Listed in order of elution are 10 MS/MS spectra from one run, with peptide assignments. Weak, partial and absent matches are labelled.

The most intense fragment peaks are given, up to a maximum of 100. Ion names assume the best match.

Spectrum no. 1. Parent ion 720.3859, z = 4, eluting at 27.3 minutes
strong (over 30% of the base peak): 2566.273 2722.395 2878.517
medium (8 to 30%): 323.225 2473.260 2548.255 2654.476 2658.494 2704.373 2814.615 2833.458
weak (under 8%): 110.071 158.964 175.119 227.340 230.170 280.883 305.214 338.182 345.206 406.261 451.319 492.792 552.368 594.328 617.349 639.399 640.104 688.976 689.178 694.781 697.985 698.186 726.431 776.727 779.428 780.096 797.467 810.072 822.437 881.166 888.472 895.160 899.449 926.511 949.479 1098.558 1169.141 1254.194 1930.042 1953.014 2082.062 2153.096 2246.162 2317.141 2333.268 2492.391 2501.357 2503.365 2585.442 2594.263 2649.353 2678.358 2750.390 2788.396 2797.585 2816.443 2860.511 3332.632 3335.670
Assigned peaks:
- y1 +K[TMTpro], 451.319
- y2 +T, 552.368
- y3 +S, 639.399
- y4 +S, 726.431
- y5 +A, 797.467
- y6 +E, 926.511
- y8 +GD, 1098.558
- y12, 1930.042
- y17, 2473.260
- b1 +[TMTpro]-T, 406.261
- b6, 949.479
- b10(3+), 594.328
- b12 +GD, 1953.014
- b13 +E, 2082.062
- b14 +A, 2153.096
- b17(3+) +SST, 810.072
- prec, 2878.517
- intact tag, 305.214
Peptide matches:
1. [TMTpro]-TPESTENRK[TMTpro]EGDEASSTK[TMTpro] [0.90]
PTMs: a TMTpro tag on the N-terminus, a TMTpro tag on K9 and a TMTpro tag on K18; Intensity explained: 30%; Measured neutral mass: 2877.514 Da; Residues the ladder does not order: P2-E6, N7-E10, G11-D12

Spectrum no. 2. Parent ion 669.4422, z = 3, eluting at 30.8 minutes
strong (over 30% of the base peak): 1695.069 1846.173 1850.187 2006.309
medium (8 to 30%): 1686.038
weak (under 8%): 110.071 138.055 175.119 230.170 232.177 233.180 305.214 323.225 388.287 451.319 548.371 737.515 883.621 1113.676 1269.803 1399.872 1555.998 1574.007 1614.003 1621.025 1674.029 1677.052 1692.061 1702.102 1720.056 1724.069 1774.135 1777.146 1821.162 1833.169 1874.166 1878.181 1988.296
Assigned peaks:
- y1 +K[TMTpro], 451.319
- y2 +K[TMTpro], 883.621
- y6, 1269.803
- b1 +[TMTpro]-K[TMTpro], 737.515
- b6, 1555.998
- prec, 2006.309
- intact tag, 305.214
Peptide matches:
1. [TMTpro]-K[TMTpro]GETVK[TMTpro]K[TMTpro] [0.75]
2. [TMTpro]-K[TMTpro]PTSTK[TMTpro]K[TMTpro] [0.10]
3. [TMTpro]-K[TMTpro]GDTLK[TMTpro]K[TMTpro] [0.05]
The fragments do not clearly separate these candidates.
Measured neutral mass: 2005.305 Da

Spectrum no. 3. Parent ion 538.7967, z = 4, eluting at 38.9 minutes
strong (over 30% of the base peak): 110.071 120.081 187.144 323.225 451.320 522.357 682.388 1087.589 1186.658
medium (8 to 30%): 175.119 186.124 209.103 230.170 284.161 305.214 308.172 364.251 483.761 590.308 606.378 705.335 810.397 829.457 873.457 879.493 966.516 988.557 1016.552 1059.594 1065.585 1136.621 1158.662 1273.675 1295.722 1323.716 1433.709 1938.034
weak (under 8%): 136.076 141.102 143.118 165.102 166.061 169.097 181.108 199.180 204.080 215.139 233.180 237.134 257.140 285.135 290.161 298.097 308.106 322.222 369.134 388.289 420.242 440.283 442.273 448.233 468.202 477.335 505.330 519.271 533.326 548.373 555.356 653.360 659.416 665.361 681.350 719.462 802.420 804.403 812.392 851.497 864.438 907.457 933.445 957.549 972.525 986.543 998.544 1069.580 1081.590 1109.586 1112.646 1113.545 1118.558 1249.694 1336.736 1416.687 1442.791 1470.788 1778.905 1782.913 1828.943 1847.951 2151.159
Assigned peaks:
- y1 +K[TMTpro], 451.320
- y2 +A, 522.357
- y3 +C[Carbamidomethyl], 682.388
- y4 +F, 829.457
- y5 +H, 966.516
- y5(2+), 483.761
- y6 +V, 1065.585
- y7 +A, 1136.621
- y8 +H, 1273.675
- y9 +C[Carbamidomethyl], 1433.709
- b3 +[TMTpro]-TLS, 606.378
- b4 +L, 719.462
- b5 +C[Carbamidomethyl], 879.493
- b6 +H, 1016.552
- b7 +A, 1087.589
- b8 +V, 1186.658
- b9 +H, 1323.716
- b10 +F, 1470.788
- y2-NH3, 505.330
- y3-NH3, 665.361
- y9-NH3, 1416.687
- b6-H2O, 998.544
- b7-H2O, 1069.580
- b9-H2O(2+), 653.360
- a5, 851.497
- a6, 988.557
- a7, 1059.594
- a8, 1158.662
- a9, 1295.722
- a10, 1442.791
- internal HA-CO, 181.108
- internal HA, 209.103
- internal VH, 237.134
- internal HF-CO, 257.140
- internal HF, 285.135
- internal C[Carbamidomethyl]H, 298.097
- internal FC[Carbamidomethyl], 308.106
- internal HAV, 308.172
- internal C[Carbamidomethyl]HA, 369.134
- internal C[Carbamidomethyl]HAV, 468.202
- imm H, 110.071
- imm F, 120.081
- intact tag, 305.214
Peptide matches:
1. [TMTpro]-TLSLC[Carbamidomethyl]HAVHFC[Carbamidomethyl]AK[TMTpro] [0.99]
PTMs: a TMTpro tag on the N-terminus, carbamidomethylation on C5, carbamidomethylation on C11 and a TMTpro tag on K13; Intensity explained: 60%; Measured neutral mass: 2151.158 Da; Residues the ladder does not order: T1-S3

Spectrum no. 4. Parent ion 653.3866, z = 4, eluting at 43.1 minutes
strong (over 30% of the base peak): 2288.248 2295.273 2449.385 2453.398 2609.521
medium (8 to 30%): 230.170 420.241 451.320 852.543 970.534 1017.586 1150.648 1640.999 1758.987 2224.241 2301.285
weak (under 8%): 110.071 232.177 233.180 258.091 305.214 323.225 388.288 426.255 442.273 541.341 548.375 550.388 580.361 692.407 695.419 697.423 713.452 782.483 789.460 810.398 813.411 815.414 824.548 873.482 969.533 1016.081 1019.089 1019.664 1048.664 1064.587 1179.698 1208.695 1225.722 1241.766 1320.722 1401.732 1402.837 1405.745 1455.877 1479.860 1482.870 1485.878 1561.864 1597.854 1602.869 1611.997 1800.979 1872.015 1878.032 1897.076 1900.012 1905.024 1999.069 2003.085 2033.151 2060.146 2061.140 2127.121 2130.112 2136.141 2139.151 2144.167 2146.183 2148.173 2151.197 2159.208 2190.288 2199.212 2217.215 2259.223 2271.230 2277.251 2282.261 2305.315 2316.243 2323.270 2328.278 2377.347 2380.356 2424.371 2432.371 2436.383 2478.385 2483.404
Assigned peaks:
- y1 +K[TMTpro], 451.320
- y2 +V, 550.388
- y3 +Y, 713.452
- y4 +C[Carbamidomethyl], 873.482
- y5 +P, 970.534
- y6 +K[TMTpro], 1402.837
- y9 +PVC[Carbamidomethyl], 1758.987
- b1 +[TMTpro]-D, 420.241
- b2 +K[TMTpro], 852.543
- b4 +PV, 1048.664
- b5 +C[Carbamidomethyl], 1208.695
- b6 +K[TMTpro], 1640.999
- b9 +PC[Carbamidomethyl]Y, 2061.140
- a2, 824.548
- a9, 2033.151
- intact tag, 305.214
Peptide matches:
1. [TMTpro]-DK[TMTpro]PVC[Carbamidomethyl]K[TMTpro]PC[Carbamidomethyl]YVK[TMTpro] [0.90]
PTMs: a TMTpro tag on the N-terminus, a TMTpro tag on K2, carbamidomethylation on C5, a TMTpro tag on K6, carbamidomethylation on C8 and a TMTpro tag on K11; Intensity explained: 15%; Measured neutral mass: 2609.517 Da; Residues the ladder does not order: P3-V4

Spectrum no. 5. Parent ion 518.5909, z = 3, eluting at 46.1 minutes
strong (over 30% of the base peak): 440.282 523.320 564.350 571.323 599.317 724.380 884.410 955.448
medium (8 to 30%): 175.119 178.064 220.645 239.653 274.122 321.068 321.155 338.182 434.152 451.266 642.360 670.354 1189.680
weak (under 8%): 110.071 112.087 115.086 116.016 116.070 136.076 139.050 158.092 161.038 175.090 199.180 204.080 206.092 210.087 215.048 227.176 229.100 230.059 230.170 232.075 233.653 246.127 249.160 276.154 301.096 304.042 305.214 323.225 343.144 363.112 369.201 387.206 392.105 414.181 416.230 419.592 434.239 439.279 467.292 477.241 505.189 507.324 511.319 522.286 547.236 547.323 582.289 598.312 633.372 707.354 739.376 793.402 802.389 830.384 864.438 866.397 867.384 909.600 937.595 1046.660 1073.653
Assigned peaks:
- y1 +R, 175.119
- y2 +Y, 338.182
- y3 +L, 451.266
- y4 +L, 564.350
- y5 +C[Carbamidomethyl], 724.380
- y6 +C[Carbamidomethyl], 884.410
- y7 +A, 955.448
- b2 +[TMTpro]-YM, 599.317
- b3 +A, 670.354
- b4 +C[Carbamidomethyl], 830.384
- y1-NH3, 158.092
- y2-NH3, 321.155
- y3-NH3, 434.239
- y4-NH3, 547.323
- y5-NH3, 707.354
- y6-NH3, 867.384
- a1, 440.282
- a2, 571.323
- a3, 642.360
- a4, 802.389
- internal LL-CO, 199.180
- internal AC[Carbamidomethyl]-CO, 204.080
- internal LL, 227.176
- internal AC[Carbamidomethyl], 232.075
- internal C[Carbamidomethyl]L-CO, 246.127
- internal C[Carbamidomethyl]L, 274.122
- internal C[Carbamidomethyl]C[Carbamidomethyl], 321.068
- internal MAC[Carbamidomethyl], 363.112
- internal C[Carbamidomethyl]LL, 387.206
- internal AC[Carbamidomethyl]C[Carbamidomethyl], 392.105
- internal C[Carbamidomethyl]C[Carbamidomethyl]L, 434.152
- internal AC[Carbamidomethyl]C[Carbamidomethyl]L, 505.189
- internal C[Carbamidomethyl]C[Carbamidomethyl]LL, 547.236
- imm R-NH3, 112.087
- imm Y, 136.076
- intact tag, 305.214
Peptide matches:
1. [TMTpro]-YMAC[Carbamidomethyl]C[Carbamidomethyl]LLYR [0.99]
PTMs: a TMTpro tag on the N-terminus, carbamidomethylation on C4 and carbamidomethylation on C5; Intensity explained: 68%; Measured neutral mass: 1552.751 Da; Residues the ladder does not order: Y1-M2

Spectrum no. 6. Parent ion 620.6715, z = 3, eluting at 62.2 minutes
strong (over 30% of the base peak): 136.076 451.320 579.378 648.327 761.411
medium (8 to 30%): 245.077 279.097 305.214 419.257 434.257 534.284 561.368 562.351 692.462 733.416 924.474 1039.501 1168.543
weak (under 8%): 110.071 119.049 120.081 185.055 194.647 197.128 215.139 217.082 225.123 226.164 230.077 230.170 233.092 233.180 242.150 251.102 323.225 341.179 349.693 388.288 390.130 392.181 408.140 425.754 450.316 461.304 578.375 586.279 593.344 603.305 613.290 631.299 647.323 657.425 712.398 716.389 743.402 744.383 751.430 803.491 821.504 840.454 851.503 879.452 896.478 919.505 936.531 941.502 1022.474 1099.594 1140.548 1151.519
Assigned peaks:
- y1 +K[TMTpro], 451.320
- y1(2+), 226.164
- y2 +Q, 579.378
- y3 +L, 692.462
- y4 +E, 821.504
- y5 +D, 936.531
- y6 +Y, 1099.594
- b1 +[TMTpro]-N, 419.257
- b2 +D, 534.284
- b3 +N, 648.327
- b4 +I, 761.411
- b5 +Y, 924.474
- b6 +D, 1039.501
- b7 +E, 1168.543
- y2-H2O, 561.368
- y2-NH3, 562.351
- y4-H2O, 803.491
- y5-NH3, 919.505
- b3-NH3, 631.299
- b4-H2O, 743.402
- b4-NH3, 744.383
- b6-NH3, 1022.474
- b7-NH3, 1151.519
- a4, 733.416
- a5, 896.478
- a7, 1140.548
- internal DE-CO, 217.082
- internal DN, 230.077
- internal LQ, 242.150
- internal DE, 245.077
- internal YD-CO, 251.102
- internal YD, 279.097
- internal YDE-H2O, 390.130
- internal IYD, 392.181
- internal YDE, 408.140
- imm Y, 136.076
- intact tag, 305.214
Peptide matches:
1. [TMTpro]-NDNIYDELQK[TMTpro] [0.99]
PTMs: a TMTpro tag on the N-terminus and a TMTpro tag on K10; Intensity explained: 86%; Measured neutral mass: 1858.993 Da; Residues the ladder does not order: none

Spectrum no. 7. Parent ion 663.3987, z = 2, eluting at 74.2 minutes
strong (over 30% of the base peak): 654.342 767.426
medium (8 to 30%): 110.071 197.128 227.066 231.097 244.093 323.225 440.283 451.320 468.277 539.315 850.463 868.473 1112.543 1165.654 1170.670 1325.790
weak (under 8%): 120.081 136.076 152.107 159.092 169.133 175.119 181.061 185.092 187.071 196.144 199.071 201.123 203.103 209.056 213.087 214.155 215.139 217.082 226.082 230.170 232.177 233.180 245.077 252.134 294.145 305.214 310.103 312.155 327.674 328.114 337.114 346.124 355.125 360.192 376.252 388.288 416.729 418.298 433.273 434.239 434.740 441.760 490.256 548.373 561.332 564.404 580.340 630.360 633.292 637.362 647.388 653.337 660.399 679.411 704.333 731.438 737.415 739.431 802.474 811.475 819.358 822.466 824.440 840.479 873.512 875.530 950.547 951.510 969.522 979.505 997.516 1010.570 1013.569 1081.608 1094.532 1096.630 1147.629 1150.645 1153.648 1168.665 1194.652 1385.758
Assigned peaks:
- y1 +R, 175.119
- y5, 647.388
- y8 +GFV, 950.547
- b1 +[TMTpro]-A, 376.252
- b2 +G, 433.273
- b3 +F, 580.340
- b4 +V, 679.411
- b6 +PV, 875.530
- y3-NH3, 434.239
- y5-NH3, 630.360
- prec, 1325.790
- imm F, 120.081
- imm Y, 136.076
- intact tag, 305.214
Peptide matches:
1. [TMTpro]-AGFVPVYLR [0.90]
PTMs: a TMTpro tag on the N-terminus; Intensity explained: 11%; Measured neutral mass: 1324.783 Da; Residues the ladder does not order: P5-V6, Y7-L8

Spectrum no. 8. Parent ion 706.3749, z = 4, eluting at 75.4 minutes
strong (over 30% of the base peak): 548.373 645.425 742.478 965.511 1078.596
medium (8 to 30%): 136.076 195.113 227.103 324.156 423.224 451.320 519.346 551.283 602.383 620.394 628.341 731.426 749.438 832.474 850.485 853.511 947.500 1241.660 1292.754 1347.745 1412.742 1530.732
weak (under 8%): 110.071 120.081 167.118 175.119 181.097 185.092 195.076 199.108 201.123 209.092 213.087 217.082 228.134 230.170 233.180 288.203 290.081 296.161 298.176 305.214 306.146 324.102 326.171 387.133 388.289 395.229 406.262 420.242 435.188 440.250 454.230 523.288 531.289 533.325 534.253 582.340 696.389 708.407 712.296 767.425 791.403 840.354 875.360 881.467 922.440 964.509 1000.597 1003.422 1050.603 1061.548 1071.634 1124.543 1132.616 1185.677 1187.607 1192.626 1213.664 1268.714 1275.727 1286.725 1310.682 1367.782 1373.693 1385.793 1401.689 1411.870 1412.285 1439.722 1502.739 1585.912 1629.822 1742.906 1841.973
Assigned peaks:
- y1 +K[TMTpro], 451.320
- y2 +P, 548.373
- y3 +P, 645.425
- y4 +P, 742.478
- y9, 1292.754
- b1 +[TMTpro]-T, 406.262
- b2 +L, 519.346
- b3 +T, 620.394
- b4 +E, 749.438
- b5 +T, 850.485
- b6 +D, 965.511
- b7 +L, 1078.596
- b8 +Y, 1241.660
- b9 +C[Carbamidomethyl], 1401.689
- b10 +E, 1530.732
- y5-NH3, 853.511
- y9-NH3, 1275.727
- b3-H2O, 602.383
- b4-H2O, 731.426
- b5-H2O, 832.474
- b6-H2O, 947.500
- a7, 1050.603
- a8, 1213.664
- a9, 1373.693
- a10, 1502.739
- internal PP-CO, 167.118
- internal PP, 195.113
- internal EP-CO, 199.108
- internal EP-H2O, 209.092
- internal TD, 217.082
- internal EP, 227.103
- internal VQ, 228.134
- internal C[Carbamidomethyl]E, 290.081
- internal EPP-H2O, 306.146
- internal YC[Carbamidomethyl], 324.102
- internal EPP, 324.156
- internal PEV, 326.171
- internal C[Carbamidomethyl]EP, 387.133
- internal PPEV, 423.224
- internal PEVQ, 454.230
- internal PPEVQ, 551.283
- imm Y, 136.076
- intact tag, 305.214
Peptide matches:
1. [TMTpro]-TLTETDLYC[Carbamidomethyl]EPPEVQPPPK[TMTpro] [0.99]
PTMs: a TMTpro tag on the N-terminus, carbamidomethylation on C9 and a TMTpro tag on K19; Intensity explained: 78%; Measured neutral mass: 2821.470 Da; Residues the ladder does not order: P11-Q15

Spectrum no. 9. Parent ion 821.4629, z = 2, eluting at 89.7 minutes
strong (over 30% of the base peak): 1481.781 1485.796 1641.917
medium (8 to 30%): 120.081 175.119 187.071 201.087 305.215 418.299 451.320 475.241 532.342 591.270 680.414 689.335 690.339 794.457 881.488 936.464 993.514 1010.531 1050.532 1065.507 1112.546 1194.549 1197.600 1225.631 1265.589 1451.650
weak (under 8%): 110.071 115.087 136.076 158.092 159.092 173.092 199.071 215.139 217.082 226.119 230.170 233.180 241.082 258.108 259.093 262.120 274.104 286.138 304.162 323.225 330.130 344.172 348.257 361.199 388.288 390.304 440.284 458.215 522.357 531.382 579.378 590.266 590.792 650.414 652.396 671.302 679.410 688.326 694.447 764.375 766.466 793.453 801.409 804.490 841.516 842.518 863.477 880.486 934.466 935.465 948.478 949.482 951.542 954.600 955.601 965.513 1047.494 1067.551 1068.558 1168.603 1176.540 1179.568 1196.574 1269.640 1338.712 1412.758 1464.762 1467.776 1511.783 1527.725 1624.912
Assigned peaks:
- y1 +R, 175.119
- y2 +E, 304.162
- y5 +ASE, 591.270
- y6 +P, 688.326
- y7 +L, 801.409
- y8 +F, 948.478
- b1 +[TMTpro]-L, 418.299
- b2 +L, 531.382
- b3 +Y, 694.447
- b4 +F, 841.516
- b5 +L, 954.600
- y1-NH3, 158.092
- y6-NH3, 671.302
- a1, 390.304
- prec, 1641.917
- imm F, 120.081
- imm Y, 136.076
- intact tag, 305.215
Peptide matches:
1. [TMTpro]-LLYFLPASEER [0.90]
PTMs: a TMTpro tag on the N-terminus; Intensity explained: 26%; Measured neutral mass: 1640.911 Da; Residues the ladder does not order: A7-E9

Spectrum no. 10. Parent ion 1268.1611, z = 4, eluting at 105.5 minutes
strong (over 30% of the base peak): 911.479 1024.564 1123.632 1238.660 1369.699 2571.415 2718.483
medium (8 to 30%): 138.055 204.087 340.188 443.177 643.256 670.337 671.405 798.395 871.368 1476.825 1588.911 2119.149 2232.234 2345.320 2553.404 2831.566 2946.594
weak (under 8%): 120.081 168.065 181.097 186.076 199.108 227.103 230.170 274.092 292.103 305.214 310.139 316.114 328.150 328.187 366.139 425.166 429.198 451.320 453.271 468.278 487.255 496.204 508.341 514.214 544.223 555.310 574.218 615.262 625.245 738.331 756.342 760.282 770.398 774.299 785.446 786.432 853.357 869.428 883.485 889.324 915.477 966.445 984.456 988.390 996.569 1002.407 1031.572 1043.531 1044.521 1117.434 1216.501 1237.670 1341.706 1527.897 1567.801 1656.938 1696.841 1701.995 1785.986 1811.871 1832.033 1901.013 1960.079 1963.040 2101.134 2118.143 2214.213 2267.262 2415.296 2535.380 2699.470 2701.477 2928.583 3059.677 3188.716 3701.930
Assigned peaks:
- y1 +K[TMTpro], 451.320
- y2 +G, 508.341
- y3 +Y, 671.405
- y4 +N, 785.446
- y6 +EE, 1043.531
- y8 +IK[TMTpro], 1588.911
- y9 +I, 1701.995
- y11 +EE, 1960.079
- y13 +GT, 2118.143
- b1 +[TMTpro]-Y, 468.278
- b2 +S, 555.310
- b3 +D, 670.337
- b4 +Q, 798.395
- b5 +L, 911.479
- b6 +I, 1024.564
- b7 +V, 1123.632
- b8 +D, 1238.660
- b9 +M, 1369.699
- b11 +PT, 1567.801
- b12 +E, 1696.841
- b13 +D, 1811.871
- y13-NH3, 2101.134
- y14-NH3, 2214.213
- y17-NH3, 2553.404
- y18-H2O, 2699.470
- y20-NH3, 2928.583
- a4, 770.398
- a5, 883.485
- a6, 996.569
- a9, 1341.706
- internal PT-H2O, 181.097
- internal PT, 199.108
- internal PE, 227.103
- internal PTE-H2O, 310.139
- internal EDA, 316.114
- internal PTE, 328.150
- internal IVD, 328.187
- internal PEL, 340.188
- internal DAEL, 429.198
- internal PTED, 443.177
- internal PELI, 453.271
- internal LFPE, 487.255
- internal PTEDA, 514.214
- internal PTEDAE, 643.256
- imm F, 120.081
- intact tag, 305.214
Peptide matches:
1. [TMTpro]-YSDQLIVDMPTEDAELDLFPELIGTEEIIK[TMTpro]EENYGK[TMTpro] [0.99]
PTMs: a TMTpro tag on the N-terminus, a TMTpro tag on K30 and a TMTpro tag on K36; Intensity explained: 55%; Measured neutral mass: 5068.615 Da; Residues the ladder does not order: P10-T11, A14-I23, G24-T25, I29-K30

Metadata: The sample was taken from Rattus norvegicus. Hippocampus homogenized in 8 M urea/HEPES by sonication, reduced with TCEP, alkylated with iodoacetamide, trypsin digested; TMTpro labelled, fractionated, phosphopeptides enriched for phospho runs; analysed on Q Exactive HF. Sample conditions: material: hippocampus; time: young adult (8 weeks old at start); tmt mix: ethanol gavage and water gavage rats; fraction: 17. Digestion was done with trypsin. Measurements were performed with Q Exactive HF as the instrument.